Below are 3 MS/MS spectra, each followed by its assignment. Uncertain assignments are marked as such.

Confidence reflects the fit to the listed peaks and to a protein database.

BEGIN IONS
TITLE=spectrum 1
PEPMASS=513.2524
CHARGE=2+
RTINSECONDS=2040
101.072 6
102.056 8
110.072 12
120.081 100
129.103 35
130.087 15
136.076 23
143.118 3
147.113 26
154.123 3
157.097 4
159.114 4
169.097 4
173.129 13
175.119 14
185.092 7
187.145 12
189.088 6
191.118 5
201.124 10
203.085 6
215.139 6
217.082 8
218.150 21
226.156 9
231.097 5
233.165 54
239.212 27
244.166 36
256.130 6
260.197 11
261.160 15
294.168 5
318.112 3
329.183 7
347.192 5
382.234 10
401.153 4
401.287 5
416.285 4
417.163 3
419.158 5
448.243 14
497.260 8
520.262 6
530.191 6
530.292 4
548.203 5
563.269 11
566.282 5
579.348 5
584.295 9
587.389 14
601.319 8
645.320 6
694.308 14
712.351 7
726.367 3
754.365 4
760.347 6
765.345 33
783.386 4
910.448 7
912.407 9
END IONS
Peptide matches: {"LFAMDTEAK": "very strong, 99%"}
Modifications: none
Explained intensity: 55%
What each peak is:
- immonium E, 102.056
- immonium F, 120.081
- y1-H2O, 129.103
- y1-NH3, 130.087
- y1, 147.113
- internal DT-CO, 189.088
- y2-NH3, 201.124
- internal AM, 203.085
- internal DT, 217.082
- y2, 218.150
- internal TE, 231.097
- a2, 233.165
- b2, 261.160
- internal AMD, 318.112
- y3-H2O, 329.183
- y3, 347.192
- internal DTEA, 417.163
- internal AMDT, 419.158
- y4, 448.243
- y5, 563.269
- y6, 694.308
- y7, 765.345
- y8, 912.407

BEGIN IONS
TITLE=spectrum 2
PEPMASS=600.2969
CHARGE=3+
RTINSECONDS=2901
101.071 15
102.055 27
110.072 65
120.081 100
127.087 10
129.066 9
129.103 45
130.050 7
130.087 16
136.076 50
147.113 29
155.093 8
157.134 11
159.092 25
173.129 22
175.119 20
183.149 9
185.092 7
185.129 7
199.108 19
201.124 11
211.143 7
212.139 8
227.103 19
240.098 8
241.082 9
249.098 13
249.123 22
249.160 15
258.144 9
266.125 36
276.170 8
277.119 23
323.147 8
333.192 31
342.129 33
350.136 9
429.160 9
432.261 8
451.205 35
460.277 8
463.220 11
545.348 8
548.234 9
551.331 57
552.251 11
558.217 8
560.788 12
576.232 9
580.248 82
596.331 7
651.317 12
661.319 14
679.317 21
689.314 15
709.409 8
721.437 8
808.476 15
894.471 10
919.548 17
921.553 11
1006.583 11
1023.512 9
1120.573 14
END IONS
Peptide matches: {"HQGQEVPEDSFLVWK": "very strong, 99%"}
Modifications: none
Explained intensity: 63%
What each peak is:
- immonium Q, 101.071
- immonium E, 102.055
- immonium H, 110.072
- immonium F, 120.081
- y1-H2O, 129.103
- y1-NH3, 130.087
- y1, 147.113
- immonium W, 159.092
- internal PE-CO, 199.108
- internal PE, 227.103
- b2-NH3, 249.098
- b2, 266.125
- b3, 323.147
- y2, 333.192
- internal PED, 342.129
- internal DSF, 350.136
- internal PEDS, 429.160
- y3, 432.261
- b4, 451.205
- internal DSFL, 463.220
- y4, 545.348
- a5, 552.251
- y9²⁺, 560.788
- internal PEDSF, 576.232
- b5, 580.248
- a6, 651.317
- b6, 679.317
- internal PEDSFL, 689.314
- y7, 894.471
- y8, 1023.512
- y9, 1120.573

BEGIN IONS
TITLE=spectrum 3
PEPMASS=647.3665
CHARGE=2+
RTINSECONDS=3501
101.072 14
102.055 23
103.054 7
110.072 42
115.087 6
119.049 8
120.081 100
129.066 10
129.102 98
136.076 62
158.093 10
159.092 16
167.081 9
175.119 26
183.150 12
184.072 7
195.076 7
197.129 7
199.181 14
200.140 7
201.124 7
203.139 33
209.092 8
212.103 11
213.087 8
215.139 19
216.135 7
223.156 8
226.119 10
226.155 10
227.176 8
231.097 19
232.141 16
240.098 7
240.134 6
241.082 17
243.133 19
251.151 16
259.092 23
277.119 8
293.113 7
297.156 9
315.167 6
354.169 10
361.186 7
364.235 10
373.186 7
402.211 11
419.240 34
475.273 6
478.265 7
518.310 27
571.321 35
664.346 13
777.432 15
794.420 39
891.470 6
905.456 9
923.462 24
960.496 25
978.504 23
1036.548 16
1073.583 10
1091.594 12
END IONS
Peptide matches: unknown

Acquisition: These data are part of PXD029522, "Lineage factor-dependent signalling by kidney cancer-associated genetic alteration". Organism of origin: Homo sapiens. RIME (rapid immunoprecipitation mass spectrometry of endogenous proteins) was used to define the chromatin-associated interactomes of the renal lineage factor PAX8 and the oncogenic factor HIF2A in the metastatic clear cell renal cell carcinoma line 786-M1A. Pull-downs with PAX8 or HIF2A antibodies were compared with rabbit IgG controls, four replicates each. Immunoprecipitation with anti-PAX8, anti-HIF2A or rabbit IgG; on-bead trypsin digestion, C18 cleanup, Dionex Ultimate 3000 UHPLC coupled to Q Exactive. The sample: material: cells; health: clear cell renal cell carcinoma; treatment: anti-HIF2A pull-down. The enzyme used for digestion was trypsin. Which instrument and fragmentation? Q Exactive and HCD.